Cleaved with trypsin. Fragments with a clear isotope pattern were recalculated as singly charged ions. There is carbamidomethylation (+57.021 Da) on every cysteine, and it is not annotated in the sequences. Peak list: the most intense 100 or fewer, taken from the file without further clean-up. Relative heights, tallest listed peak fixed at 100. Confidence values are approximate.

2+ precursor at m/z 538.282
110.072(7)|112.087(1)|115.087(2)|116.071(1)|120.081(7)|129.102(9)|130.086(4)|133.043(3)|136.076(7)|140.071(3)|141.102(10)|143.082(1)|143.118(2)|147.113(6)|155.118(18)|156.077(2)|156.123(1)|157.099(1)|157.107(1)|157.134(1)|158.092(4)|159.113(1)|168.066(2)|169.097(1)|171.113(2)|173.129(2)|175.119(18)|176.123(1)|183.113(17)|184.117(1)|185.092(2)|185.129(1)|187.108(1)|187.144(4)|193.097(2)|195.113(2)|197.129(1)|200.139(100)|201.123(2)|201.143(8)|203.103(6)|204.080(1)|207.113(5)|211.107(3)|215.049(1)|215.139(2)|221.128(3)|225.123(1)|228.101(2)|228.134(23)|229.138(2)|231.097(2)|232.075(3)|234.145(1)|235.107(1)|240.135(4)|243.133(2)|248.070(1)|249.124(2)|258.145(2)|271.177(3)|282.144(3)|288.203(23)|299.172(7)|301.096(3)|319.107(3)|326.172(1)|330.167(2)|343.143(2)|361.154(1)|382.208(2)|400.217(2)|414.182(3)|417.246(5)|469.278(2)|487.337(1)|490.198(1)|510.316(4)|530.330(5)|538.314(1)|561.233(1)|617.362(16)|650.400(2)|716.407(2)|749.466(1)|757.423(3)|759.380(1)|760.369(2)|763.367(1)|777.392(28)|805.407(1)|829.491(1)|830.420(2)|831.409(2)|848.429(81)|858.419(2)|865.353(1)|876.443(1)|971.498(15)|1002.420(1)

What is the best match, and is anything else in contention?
{"NIACSIELR": 0.99}

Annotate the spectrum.
200.139 → a2
848.429 → y7
777.392 → y6
228.134 → b2
288.203 → y2
175.119 → y1
183.113 → int. SI-H2O
617.362 → y5
201.143 → a2 M+1
299.172 → b3
530.330 → y4
417.246 → y3
158.092 → y1-NH3
271.177 → a3
319.107 → int. ACS
232.075 → int. AC
211.107 → b2-NH3
282.144 → b3-NH3
301.096 → int. ACS-H2O
133.043 → imm C(cam)
330.167 → int. SIE
215.139 → int. IE-CO
831.409 → y7-NH3
201.123 → int. SI
400.217 → y3-NH3
760.369 → y6-NH3
173.129 → int. SI-CO
229.138 → b2 M+1
243.133 → int. IE
343.143 → int. CSI-H2O
830.420 → y7-H2O
759.380 → y6-H2O
248.070 → int. CS
157.134 → int. IA-CO
185.129 → int. IA
361.154 → int. CSI
204.080 → int. AC-CO
490.198 → int. CSIE
184.117 → int. SI-H2O M+1
112.087 → imm R-NH3
225.123 → int. IE-H2O
176.123 → y1 M+1
157.107 → y1-H2O